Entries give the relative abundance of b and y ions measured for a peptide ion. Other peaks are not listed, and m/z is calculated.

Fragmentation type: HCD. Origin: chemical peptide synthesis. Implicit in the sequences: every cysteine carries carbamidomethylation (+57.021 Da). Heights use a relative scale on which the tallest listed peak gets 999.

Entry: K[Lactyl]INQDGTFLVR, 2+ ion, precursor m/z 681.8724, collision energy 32
BEGIN PEAKS
175.12:322 <y1>
274.19:136 <y2>
314.21:318 <b2>
387.27:105 <y3>
428.25:122 <b3>
534.34:61 <y4>
556.31:17 <b4>
581.81:2 <y10²⁺>
635.39:46 <y5>
671.34:29 <b5>
692.41:373 <y6>
807.44:236 <y7>
829.41:11 <b7>
935.49:212 <y8>
976.47:4 <b8>
1049.54:999 <y9>
1089.56:12 <b9>
1162.62:120 <y10>
END PEAKS

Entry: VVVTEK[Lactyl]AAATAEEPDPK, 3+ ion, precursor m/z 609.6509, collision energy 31
BEGIN PEAKS
147.11:105 <y1>
199.14:589 <b2>
244.17:999 <y2>
293.15:10 <y5²⁺>
298.21:36 <b3>
357.67:2 <y6²⁺>
359.19:17 <y3>
364.71:69 <b6²⁺>
399.26:28 <b4>
400.23:89 <b7²⁺>
435.75:4 <b8²⁺>
443.71:15 <y8²⁺>
456.25:345 <y4>
471.27:28 <b9²⁺>
514.75:5 <y10²⁺>
521.79:11 <b10²⁺>
528.30:73 <b5>
550.27:5 <y11²⁺>
585.29:58 <y5>
714.33:247 <y6>
714.85:12 <y13²⁺>
728.42:100 <b6>
765.37:4 <y14²⁺>
785.37:249 <y7>
799.46:112 <b7>
870.49:66 <b8>
886.42:197 <y8>
941.53:10 <b9>
957.45:166 <y9>
1028.49:75 <y10>
1099.53:87 <y11>
END PEAKS

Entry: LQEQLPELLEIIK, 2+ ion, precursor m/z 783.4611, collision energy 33
BEGIN PEAKS
147.11:98 <y1>
242.15:56 <b2>
260.20:59 <y2>
371.19:13 <b3>
373.28:76 <y3>
502.32:120 <y4>
615.41:138 <y5>
728.49:62 <y6>
857.53:36 <y7>
954.59:999 <y8>
1195.73:209 <y10>
END PEAKS

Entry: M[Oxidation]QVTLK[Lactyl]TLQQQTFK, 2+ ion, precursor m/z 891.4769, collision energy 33
BEGIN PEAKS
147.11:527 <y1>
276.10:999 <b2>
294.18:258 <y2>
375.17:982 <b3>
395.23:114 <y3>
476.22:198 <b4>
523.29:275 <y4>
651.35:356 <y5>
779.40:185 <y6>
993.54:684 <y8>
1193.65:817 <y9>
1306.74:211 <y10>
1407.78:556 <y11>
1506.85:264 <y12>
END PEAKS

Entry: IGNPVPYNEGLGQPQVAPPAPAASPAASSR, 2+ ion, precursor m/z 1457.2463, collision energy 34
BEGIN PEAKS
588.31:216 <y6>
914.47:300 <y10>
1179.61:999 <y13>
1250.65:254 <y14>
1574.83:332 <y17>
END PEAKS

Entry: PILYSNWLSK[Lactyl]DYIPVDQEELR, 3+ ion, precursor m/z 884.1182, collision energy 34
BEGIN PEAKS
175.12:104 <y1>
211.14:73 <b2>
288.20:54 <y2>
324.23:61 <b3>
417.25:28 <y3>
487.29:33 <b4>
493.25:107 <y8²⁺>
546.29:28 <y4>
574.32:24 <b5>
674.35:133 <y5>
688.37:41 <b6>
789.37:146 <y6>
832.41:27 <y13²⁺>
874.45:76 <b7>
888.44:74 <y7>
985.49:999 <y8>
1074.56:34 <b9>
1098.58:59 <y9>
1261.64:32 <y10>
1376.67:30 <y11>
1389.70:97 <b11>
END PEAKS

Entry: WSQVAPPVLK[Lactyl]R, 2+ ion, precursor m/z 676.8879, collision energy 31
BEGIN PEAKS
175.12:154 <y1>
274.12:56 <b2>
342.72:16 <y5²⁺>
375.24:37 <y2>
391.25:140 <y6²⁺>
402.18:111 <b3>
426.77:8 <y7²⁺>
488.32:1 <y3>
501.25:45 <b4>
540.33:12 <y9²⁺>
572.28:49 <b5>
587.39:19 <y4>
669.34:18 <b6>
684.44:124 <y5>
781.49:999 <y6>
852.53:501 <y7>
865.46:23 <b8>
951.60:205 <y8>
978.54:9 <b9>
1079.66:70 <y9>
1166.69:81 <y10>
END PEAKS

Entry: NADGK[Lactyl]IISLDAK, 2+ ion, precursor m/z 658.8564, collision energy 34
BEGIN PEAKS
147.11:225 <y1>
186.09:592 <b2>
218.15:460 <y2>
301.11:155 <b3>
333.18:366 <y3>
358.14:69 <b4>
446.26:211 <y4>
480.29:20 <y8²⁺>
533.29:916 <y5>
558.25:175 <b5>
646.38:999 <y6>
671.34:54 <b6>
759.46:897 <y7>
984.54:17 <b9>
1016.60:371 <y9>
1131.63:534 <y10>
1202.66:29 <y11>
END PEAKS

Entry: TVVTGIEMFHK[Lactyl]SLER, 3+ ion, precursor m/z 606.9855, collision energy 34
BEGIN PEAKS
175.12:273 <y1>
201.12:999 <b2>
300.19:81 <b3>
304.16:64 <y2>
401.24:18 <b4>
417.25:57 <y3>
421.23:144 <y6²⁺>
458.26:5 <b5>
494.76:90 <y7²⁺>
504.28:312 <y4>
560.28:135 <y8²⁺>
624.81:240 <y9²⁺>
681.35:120 <y10²⁺>
701.86:6 <b12²⁺>
704.39:422 <y5>
709.86:438 <y11²⁺>
760.38:663 <y12²⁺>
809.92:404 <y13²⁺>
831.43:234 <b8>
841.45:666 <y6>
988.52:577 <y7>
1115.56:33 <b10>
1119.56:466 <y8>
1248.60:550 <y9>
1315.67:5 <b11>
1361.69:33 <y10>
1402.70:8 <b12>
1418.71:143 <y11>
1519.76:30 <y12>
END PEAKS

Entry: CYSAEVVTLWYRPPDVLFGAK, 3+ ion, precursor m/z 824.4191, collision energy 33
BEGIN PEAKS
147.11:716 <y1>
218.15:333 <y2>
268.17:416 <y5²⁺>
275.17:893 <y3>
324.10:834 <b2>
411.13:835 <b3>
422.24:689 <y4>
482.17:125 <b4>
535.32:351 <y5>
611.21:104 <b5>
634.39:399 <y6>
724.89:439 <y12²⁺>
781.43:432 <y13²⁺>
831.95:636 <y14²⁺>
881.49:821 <y15²⁺>
931.02:511 <y16²⁺>
943.52:999 <y9>
995.54:407 <y17²⁺>
1031.06:516 <y18²⁺>
1074.58:988 <y19²⁺>
1099.63:338 <y10>
1262.69:545 <y11>
1448.77:953 <y12>
1561.85:260 <y13>
1662.90:556 <y14>
1761.97:269 <y15>
END PEAKS

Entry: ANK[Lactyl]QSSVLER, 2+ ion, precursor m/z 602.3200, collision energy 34
BEGIN PEAKS
175.12:385 <y1>
186.09:94 <b2>
304.16:103 <y2>
386.20:379 <b3>
394.20:7 <b7²⁺>
417.25:181 <y3>
509.78:111 <y8²⁺>
514.26:11 <b4>
516.31:91 <y4>
566.80:16 <y9²⁺>
603.35:253 <y5>
690.38:999 <y6>
818.44:712 <y7>
1018.55:279 <y8>
1029.52:15 <b9>
1132.60:7 <y9>
END PEAKS